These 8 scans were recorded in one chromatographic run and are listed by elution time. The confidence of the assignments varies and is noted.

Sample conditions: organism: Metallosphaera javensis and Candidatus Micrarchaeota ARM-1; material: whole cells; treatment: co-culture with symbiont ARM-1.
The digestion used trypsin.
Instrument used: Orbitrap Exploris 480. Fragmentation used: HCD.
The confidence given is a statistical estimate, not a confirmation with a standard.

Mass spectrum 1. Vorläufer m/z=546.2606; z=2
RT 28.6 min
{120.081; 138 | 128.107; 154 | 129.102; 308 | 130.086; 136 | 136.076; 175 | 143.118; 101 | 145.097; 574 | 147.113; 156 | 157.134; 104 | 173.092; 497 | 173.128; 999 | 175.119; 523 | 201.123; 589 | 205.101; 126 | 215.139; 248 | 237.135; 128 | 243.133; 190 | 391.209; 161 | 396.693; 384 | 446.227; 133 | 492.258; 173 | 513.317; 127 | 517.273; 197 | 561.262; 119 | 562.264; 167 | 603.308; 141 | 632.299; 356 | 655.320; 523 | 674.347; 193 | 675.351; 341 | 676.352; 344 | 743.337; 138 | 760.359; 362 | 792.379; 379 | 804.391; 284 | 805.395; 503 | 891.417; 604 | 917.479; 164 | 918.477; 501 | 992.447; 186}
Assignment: unidentified
Measured neutral mass: 1090.507 Da

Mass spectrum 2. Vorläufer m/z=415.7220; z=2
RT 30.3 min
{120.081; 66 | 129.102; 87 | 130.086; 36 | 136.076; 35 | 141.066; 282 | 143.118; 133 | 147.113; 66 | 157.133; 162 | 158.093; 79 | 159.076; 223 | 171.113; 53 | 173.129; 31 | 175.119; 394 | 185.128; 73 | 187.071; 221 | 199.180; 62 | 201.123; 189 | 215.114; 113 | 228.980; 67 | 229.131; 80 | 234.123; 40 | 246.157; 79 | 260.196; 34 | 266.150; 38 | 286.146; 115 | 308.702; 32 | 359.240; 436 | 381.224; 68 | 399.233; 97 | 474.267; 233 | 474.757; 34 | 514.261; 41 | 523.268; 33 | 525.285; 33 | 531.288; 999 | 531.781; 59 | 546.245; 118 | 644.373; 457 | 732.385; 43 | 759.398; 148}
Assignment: ADLGDIAR
How sure: 99%
Alternatives: none
Theoretical neutral mass: 829.4294 Da
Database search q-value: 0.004
Measured neutral mass: 829.429 Da
Interpreted peaks: y5 531.29, y6 644.37, y3 359.24, y1 175.12, y4 474.27, a2 159.08, b2 187.07, internal-IA-CO 157.13, y7 759.40, internal-LG-CO 143.12, y2-NH3 229.13, y1-NH3 158.09, y2 246.16, internal-IA 185.13, internal-LG 171.11, y5-NH3 514.26, y5 2+ 266.15

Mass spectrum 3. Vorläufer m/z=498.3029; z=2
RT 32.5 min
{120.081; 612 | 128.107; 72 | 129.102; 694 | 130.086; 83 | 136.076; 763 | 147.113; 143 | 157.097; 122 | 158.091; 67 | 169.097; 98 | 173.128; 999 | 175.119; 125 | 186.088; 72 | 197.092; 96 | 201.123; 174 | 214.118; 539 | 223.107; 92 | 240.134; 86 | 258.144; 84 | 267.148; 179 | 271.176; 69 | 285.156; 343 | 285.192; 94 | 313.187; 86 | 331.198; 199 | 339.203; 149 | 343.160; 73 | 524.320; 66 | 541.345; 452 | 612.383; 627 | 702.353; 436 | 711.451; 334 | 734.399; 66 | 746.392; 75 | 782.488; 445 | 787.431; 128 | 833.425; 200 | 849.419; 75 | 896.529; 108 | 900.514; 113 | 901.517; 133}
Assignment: VNAVAPGLVR
How sure: 98%
Alternatives: none
Theoretical neutral mass: 994.5924 Da
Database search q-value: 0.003
Measured neutral mass: 994.591 Da
Interpreted peaks: y6 612.38, b2 214.12, y5 541.35, y8 782.49, b3 285.16, y7 711.45, b3-H2O 267.15, internal-AVAP 339.20, y1 175.12, y9 896.53, b2-NH3 197.09, y5 2+ 271.18, y1-NH3 158.09, y5-NH3 524.32

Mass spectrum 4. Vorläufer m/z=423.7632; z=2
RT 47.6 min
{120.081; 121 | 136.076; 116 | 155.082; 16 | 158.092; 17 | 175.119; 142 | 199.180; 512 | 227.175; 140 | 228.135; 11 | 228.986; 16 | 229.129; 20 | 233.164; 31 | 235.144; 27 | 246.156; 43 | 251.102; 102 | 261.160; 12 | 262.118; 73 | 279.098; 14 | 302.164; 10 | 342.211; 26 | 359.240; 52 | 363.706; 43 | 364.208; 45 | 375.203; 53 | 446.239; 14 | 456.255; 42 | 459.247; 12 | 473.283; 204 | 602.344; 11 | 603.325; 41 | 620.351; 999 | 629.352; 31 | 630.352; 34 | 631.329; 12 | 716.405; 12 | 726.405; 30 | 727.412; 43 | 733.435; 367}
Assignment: ILFNLAR
How sure: 95%
Alternatives: none
Theoretical neutral mass: 845.5123 Da
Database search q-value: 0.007
Measured neutral mass: 845.512 Da
Interpreted peaks: y5 620.35, a2 199.18, y6 733.44, y4 473.28, y1 175.12, b2 227.18, immonium F 120.08, internal-FN 262.12, internal-LFN 375.20, y3 359.24, y2 246.16, y4-NH3 456.26, y5-NH3 603.33, internal-LF-CO 233.16, y3-NH3 342.21, y2-NH3 229.13, y1-NH3 158.09, internal-FNLA 446.24, internal-LF 261.16, y6-NH3 716.41, internal-NL 228.14, y5-NH3 2+ 302.16

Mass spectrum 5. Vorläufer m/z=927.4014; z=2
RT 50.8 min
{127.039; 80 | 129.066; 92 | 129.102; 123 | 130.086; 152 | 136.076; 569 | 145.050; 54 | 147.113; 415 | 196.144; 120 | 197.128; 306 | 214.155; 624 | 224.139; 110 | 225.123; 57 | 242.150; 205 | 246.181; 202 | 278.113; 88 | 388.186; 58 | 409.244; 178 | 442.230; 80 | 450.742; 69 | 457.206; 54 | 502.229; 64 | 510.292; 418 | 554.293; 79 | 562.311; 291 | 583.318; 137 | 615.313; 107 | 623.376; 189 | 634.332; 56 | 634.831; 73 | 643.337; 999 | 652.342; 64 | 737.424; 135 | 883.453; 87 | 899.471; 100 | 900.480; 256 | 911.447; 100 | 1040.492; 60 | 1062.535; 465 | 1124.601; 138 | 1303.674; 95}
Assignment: no confident match
Measured neutral mass: 1852.788 Da

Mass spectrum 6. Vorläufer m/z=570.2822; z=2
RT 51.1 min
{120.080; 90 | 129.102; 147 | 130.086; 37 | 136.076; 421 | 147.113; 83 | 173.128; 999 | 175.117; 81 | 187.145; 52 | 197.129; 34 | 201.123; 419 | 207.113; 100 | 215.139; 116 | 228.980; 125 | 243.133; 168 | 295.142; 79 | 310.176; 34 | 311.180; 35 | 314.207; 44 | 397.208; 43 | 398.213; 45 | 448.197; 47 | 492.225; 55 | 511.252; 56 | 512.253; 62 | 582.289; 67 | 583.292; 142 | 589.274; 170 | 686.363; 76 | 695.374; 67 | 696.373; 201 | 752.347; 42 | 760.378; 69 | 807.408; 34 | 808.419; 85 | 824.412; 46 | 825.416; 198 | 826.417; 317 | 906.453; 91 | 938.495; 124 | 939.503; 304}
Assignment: no peptide assigned
Measured neutral mass: 1138.550 Da

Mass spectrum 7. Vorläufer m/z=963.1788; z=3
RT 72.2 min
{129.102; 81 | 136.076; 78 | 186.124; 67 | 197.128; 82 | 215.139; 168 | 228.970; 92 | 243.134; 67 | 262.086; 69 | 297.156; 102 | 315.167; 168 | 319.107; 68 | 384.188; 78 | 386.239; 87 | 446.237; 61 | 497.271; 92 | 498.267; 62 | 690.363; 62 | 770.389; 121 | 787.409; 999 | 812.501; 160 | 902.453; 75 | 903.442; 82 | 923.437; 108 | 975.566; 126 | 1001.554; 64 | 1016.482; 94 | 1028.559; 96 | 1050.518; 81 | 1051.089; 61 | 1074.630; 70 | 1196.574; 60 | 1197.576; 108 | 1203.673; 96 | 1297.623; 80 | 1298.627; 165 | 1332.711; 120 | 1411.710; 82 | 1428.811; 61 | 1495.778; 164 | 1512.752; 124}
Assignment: unassigned
Measured neutral mass: 2886.515 Da

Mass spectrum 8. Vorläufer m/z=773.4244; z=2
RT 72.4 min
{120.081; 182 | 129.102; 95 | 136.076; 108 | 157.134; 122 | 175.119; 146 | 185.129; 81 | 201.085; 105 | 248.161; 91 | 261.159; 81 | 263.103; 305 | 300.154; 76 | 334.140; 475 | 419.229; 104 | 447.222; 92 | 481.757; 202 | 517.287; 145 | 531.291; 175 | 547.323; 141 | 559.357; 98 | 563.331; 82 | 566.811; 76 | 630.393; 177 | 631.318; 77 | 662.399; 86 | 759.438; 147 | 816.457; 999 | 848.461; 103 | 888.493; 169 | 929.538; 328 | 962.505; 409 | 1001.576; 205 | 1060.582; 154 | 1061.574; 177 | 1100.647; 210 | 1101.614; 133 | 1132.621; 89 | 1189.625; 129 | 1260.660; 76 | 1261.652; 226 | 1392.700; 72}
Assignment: unidentified
Measured neutral mass: 1544.834 Da